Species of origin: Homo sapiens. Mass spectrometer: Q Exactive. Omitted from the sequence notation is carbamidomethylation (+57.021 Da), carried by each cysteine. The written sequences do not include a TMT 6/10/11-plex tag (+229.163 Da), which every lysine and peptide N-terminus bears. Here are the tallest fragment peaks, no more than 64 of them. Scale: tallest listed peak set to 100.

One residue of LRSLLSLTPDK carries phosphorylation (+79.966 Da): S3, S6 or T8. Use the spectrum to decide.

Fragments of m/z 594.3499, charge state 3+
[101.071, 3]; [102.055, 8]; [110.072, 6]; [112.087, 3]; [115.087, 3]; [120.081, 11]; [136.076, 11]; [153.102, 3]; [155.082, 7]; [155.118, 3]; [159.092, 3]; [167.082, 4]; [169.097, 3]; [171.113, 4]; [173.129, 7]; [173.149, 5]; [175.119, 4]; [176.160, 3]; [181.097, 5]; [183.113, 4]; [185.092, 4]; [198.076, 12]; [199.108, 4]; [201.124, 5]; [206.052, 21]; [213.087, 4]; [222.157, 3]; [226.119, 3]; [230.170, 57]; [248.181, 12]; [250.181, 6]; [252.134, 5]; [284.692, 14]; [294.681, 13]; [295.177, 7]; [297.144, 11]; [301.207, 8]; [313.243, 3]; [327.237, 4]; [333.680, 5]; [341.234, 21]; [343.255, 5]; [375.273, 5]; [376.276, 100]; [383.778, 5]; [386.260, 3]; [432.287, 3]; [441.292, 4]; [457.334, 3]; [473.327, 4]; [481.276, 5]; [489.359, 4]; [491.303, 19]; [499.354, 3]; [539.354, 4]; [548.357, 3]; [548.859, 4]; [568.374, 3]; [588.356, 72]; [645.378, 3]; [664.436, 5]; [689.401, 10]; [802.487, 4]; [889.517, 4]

With the modification on S3 there is a fit to b3^2 at 333.680 and y6 at 889.517; with it on S6 there is not. Checked against b3^2 at 333.680, y4 at 689.401 and y6 at 889.517: S3 fits, no fit for T8. Site assignment: S3 (LRS[+79.9663]LLSLTPDK).

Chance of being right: 99%
Assignments:
ion	m/z
y1	376.276
y3	588.356
tag ion	230.170
b4-H3PO4^2	341.234
y2	491.303
b3-H3PO4^2	284.692
y3^2	294.681
y4	689.401
int(LS-CO)	173.129
b2^2	250.181
b3^2	333.680
b1	343.255
b6-H2O^2	481.276
int(LS)	201.124
int(TP-H2O)	181.097
b6-H3PO4^2	441.292
int(PD)	213.087
int(LS-H2O)	183.113
int(PD-CO)	185.092
b8-H3PO4^2 isotope	548.859
y6	889.517
y5	802.487
int(TP)	199.108
int(TP-CO)	171.113
b8-H3PO4^2	548.357
b3-H3PO4	568.374
b2	499.354
Imm-R-NH3	112.087